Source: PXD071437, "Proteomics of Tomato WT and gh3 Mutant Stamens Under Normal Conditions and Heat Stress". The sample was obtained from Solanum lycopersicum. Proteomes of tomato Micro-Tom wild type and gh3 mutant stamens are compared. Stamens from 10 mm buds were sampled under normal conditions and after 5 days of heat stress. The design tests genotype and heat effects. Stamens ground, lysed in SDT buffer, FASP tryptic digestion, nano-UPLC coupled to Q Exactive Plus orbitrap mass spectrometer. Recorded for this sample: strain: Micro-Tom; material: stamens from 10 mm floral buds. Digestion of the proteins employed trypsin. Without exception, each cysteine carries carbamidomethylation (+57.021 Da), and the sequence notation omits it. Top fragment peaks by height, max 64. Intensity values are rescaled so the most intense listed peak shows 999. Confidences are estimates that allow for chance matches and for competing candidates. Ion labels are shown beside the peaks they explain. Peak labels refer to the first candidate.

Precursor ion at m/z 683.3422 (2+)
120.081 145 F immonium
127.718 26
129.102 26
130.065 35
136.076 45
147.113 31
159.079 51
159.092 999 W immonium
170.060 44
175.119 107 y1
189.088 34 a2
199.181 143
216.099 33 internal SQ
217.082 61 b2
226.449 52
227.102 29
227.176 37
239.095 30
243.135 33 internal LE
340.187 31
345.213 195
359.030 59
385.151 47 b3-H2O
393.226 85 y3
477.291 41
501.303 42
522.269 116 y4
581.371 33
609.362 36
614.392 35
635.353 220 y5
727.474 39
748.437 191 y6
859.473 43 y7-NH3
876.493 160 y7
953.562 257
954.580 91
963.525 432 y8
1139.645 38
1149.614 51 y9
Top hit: DTWSQLLEFAR
How sure: 0.99
Next best: n/a
PTMs: none
Precursor mass error: -1.9 ppm
Share of listed intensity explained: 66%
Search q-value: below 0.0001
Organism: Solanum lycopersicum
Likely also present: LIWPELIGVPTK, charge 2, m/z 683.41; its peaks: 147.113 = y1, 227.176 = b2, 345.213 = y3, 501.303 = y5, 614.392 = y6, 727.474 = y7, 953.562 = y9, 1139.645 = y10